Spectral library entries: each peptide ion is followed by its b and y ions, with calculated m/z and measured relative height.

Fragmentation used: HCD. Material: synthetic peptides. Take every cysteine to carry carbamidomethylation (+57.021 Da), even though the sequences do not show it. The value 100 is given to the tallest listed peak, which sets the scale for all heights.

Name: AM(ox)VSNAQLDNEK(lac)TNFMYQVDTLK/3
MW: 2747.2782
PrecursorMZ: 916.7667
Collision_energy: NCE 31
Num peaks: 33
147.113 45 y1
219.080 100 b2
260.197 12 y2
318.148 55 b3
361.245 13 y3
405.180 15 b4
476.271 42 y4
499.255 4 y8++
519.223 6 b5
572.789 4 y9++
575.340 16 y5
590.260 22 b6
680.334 10 y11++
695.319 4 b12++
703.398 21 y6
718.319 24 b7
780.392 7 y12++
802.865 3 b14++
831.403 20 b8
866.462 72 y7
876.399 7 b15++
941.919 3 b16++
946.430 4 b9
997.502 51 y8
1144.571 29 y9
1172.560 4 y19++
1189.515 7 b11
1258.614 35 y10
1301.594 3 b22++
1359.661 36 y11
1389.631 3 b12
1559.777 6 y12
1917.890 4 y15

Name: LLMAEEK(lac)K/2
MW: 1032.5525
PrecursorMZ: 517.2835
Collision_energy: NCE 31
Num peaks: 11
147.113 27 y1
227.175 66 b2
347.229 32 y2
358.216 7 b3
404.199 16 y6++
460.742 4 y7++
476.271 12 y3
605.314 30 y4
676.351 43 y5
807.392 100 y6
920.476 16 y7

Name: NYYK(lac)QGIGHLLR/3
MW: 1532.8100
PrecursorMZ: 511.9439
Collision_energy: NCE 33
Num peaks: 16
175.119 76 y1
269.677 20 y4++
278.114 15 b2
288.203 44 y2
298.187 18 y5++
383.240 16 y7++
401.287 29 y3
441.177 6 b3
538.346 19 y4
547.327 29 y9++
595.367 87 y5
628.859 22 y10++
641.293 18 b4
708.452 16 y6
765.473 100 y7
893.532 79 y8

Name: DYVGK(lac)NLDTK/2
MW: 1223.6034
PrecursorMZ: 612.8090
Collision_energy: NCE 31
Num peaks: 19
147.113 33 y1
248.160 23 y2
279.098 90 b2
318.155 1 b5++
363.187 21 y3
375.177 1 b6++
378.166 7 b3
395.719 6 y6++
424.230 1 y7++
473.764 8 y8++
476.271 8 y4
555.295 3 y9++
590.314 29 y5
635.304 2 b5
790.430 17 y6
847.452 100 y7
862.430 3 b7
946.520 36 y8
1078.505 1 b9

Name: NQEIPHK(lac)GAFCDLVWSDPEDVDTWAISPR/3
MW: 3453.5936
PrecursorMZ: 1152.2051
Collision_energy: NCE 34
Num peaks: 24
175.119 19 y1
243.109 33 b2
272.166 12 y5++
272.172 12 y2
359.204 37 y3
372.151 39 b3
472.288 45 y4
485.235 12 b4
543.325 14 y5
693.338 6 y12++
719.347 4 b6
729.404 13 y6
830.452 37 y7
919.463 9 b7
945.479 27 y8
1044.547 25 y9
1047.522 5 b9
1159.574 18 y10
1194.590 7 b10
1385.670 100 y12
1500.697 17 y13
1587.729 29 y14
1773.808 17 y15
1872.876 3 y16

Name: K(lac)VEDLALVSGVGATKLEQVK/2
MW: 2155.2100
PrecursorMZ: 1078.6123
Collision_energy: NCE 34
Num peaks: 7
147.113 67 y1
300.192 18 b2
374.240 73 y3
429.234 41 b3
728.383 78 b6
841.467 57 b7
845.509 100 y7

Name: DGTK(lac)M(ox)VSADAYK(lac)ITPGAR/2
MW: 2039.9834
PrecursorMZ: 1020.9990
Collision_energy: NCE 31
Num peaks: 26
175.119 16 y1
246.156 2 y2
303.178 9 y3
400.230 100 y4
474.219 3 b4
501.278 81 y5
524.793 1 y9++
614.362 25 y6
617.825 3 y11++
621.255 14 b5
714.322 3 b12++
720.323 16 b6
807.355 4 b7
814.478 15 y7
821.387 5 b14++
878.392 1 b8
898.425 5 b16++
977.541 17 y8
1048.579 21 y9
1064.456 7 b10
1163.605 30 y10
1234.643 19 y11
1321.675 44 y12
1420.743 24 y13
1427.636 1 b12
1567.778 3 y14

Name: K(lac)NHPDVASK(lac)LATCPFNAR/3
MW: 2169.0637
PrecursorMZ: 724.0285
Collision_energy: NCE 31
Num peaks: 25
175.119 24 y1
246.156 10 y2
302.664 3 y5++
315.166 2 b2
360.199 5 y3
382.679 4 y6++
452.225 17 b3
507.267 1 y4
561.283 10 b9++
604.320 100 y5
617.825 10 b10++
664.305 4 b5
668.838 5 y11++
703.867 5 b12++
753.890 1 y13++
763.373 4 b6
834.410 32 b7
859.930 1 y15++
921.442 30 b8
962.965 1 b16++
1121.559 30 b9
1234.643 20 b10
1305.680 4 b11
1406.727 2 b12
1407.705 1 y12

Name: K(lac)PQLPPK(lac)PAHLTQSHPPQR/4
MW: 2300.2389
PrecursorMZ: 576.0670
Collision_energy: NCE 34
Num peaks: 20
175.119 96 y1
249.145 30 y4++
298.176 39 b2
400.230 18 y3
426.235 34 b3
456.909 13 y12+++
475.744 19 y8++
497.283 100 y4
532.286 14 y9++
539.319 44 b4
555.966 10 y14+++
588.316 74 y15+++
600.815 17 y10++
634.342 25 y5
684.860 40 y12++
721.374 18 y6
833.445 22 y14++
849.433 13 y7
881.971 48 y15++
950.480 17 y8

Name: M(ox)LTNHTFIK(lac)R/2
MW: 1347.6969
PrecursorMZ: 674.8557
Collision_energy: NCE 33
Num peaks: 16
175.119 42 y1
261.127 39 b2
362.174 11 b3
375.235 22 y2
437.251 18 y6++
488.319 21 y3
494.272 20 y7++
544.796 30 y8++
601.338 17 y9++
613.276 10 b5
635.388 43 y4
736.435 100 y5
873.494 78 y6
987.537 64 y7
1088.585 84 y8
1201.669 7 y9